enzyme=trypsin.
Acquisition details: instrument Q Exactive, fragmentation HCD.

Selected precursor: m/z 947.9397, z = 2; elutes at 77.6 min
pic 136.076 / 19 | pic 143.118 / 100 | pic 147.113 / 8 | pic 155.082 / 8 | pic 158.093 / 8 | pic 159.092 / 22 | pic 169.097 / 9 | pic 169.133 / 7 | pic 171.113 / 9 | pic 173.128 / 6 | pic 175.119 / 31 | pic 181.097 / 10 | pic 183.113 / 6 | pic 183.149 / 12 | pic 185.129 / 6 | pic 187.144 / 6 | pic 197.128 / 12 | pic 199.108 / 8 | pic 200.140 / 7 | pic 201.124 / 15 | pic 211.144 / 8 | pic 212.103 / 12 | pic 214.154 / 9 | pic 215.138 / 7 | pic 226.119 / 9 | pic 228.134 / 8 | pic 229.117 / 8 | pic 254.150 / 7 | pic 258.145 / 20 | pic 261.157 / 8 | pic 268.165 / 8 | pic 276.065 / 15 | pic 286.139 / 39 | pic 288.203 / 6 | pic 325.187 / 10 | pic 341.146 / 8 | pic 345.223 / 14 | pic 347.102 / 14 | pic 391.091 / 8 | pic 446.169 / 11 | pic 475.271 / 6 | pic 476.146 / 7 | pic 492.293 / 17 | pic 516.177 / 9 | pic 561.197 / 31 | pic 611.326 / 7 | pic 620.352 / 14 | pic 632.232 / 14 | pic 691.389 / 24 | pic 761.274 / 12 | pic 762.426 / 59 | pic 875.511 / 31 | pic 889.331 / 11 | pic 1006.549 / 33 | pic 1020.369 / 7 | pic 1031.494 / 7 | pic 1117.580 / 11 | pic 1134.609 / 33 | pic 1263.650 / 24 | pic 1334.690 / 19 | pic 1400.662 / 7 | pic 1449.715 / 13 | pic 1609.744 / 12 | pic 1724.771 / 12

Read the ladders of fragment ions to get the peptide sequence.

The precursor at m/z 947.9397, charge 2+, has a neutral mass of 1893.865 Da.

The y series is read from the C-terminus and starts from water plus a proton (19.018):
y1 175.119: +156.101 = R
y2 288.203: +113.084 = L/I
y3 345.223: +57.020 = G
y4 492.293: +147.070 = F
y5 620.352: +128.059 = Q
y6 691.389: +71.037 = A
y7 762.426: +71.037 = A
y8 875.511: +113.085 = L/I
y9 1006.549: +131.038 = M
y10 1134.609: +128.060 = Q
y11 1263.650: +129.041 = E
y12 1334.690: +71.040 = A
y13 1449.715: +115.025 = D
y14 1609.744: +160.029 = C(+57.02)
y15 1724.771: +115.027 = D
Beyond the last y ion, up to the whole peptide (MH+): 170.10 = L/I with the terminal +57.02

b series | from N-terminus | start H+ (1.007):
b1 171.113: +170.106 = L/I with the terminal +57.02
b2 286.139: +115.026 = D
b3 446.169: +160.030 = C(+57.02)
b4 561.197: +115.028 = D
b5 632.232: +71.035 = A
b6 761.274: +129.042 = E
b7 889.331: +128.057 = Q
b8 1020.369: +131.038 = M

Record: peptide [Carbamidomethyl]-LDC[Carbamidomethyl]DAEQMIAAQFGLR, matched; mass 1893.871 Da, calculated. The masses do not tell L from I, so that choice is not read from the ladders.

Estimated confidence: 90%
Assignments:
y1	175.119
y2	288.203
y3	345.223
y4	492.293
y5	620.352
y6	691.389
y7	762.426
y8	875.511
y9	1006.549
y10	1134.609
y11	1263.650
y12	1334.690
y13	1449.715
y14	1609.744
y15	1724.771
b1	171.113
b2	286.139
b3	446.169
b4	561.197
b5	632.232
b6	761.274
b7	889.331
b8	1020.369
y1-NH3	158.093
y4-NH3	475.271
y10-NH3	1117.580
a1	143.118
a2	258.145
int. IA	185.129
int. DC[Carbamidomethyl]	276.065
int. C[Carbamidomethyl]DA	347.102
int. DC[Carbamidomethyl]D	391.091
int. C[Carbamidomethyl]DAE	476.146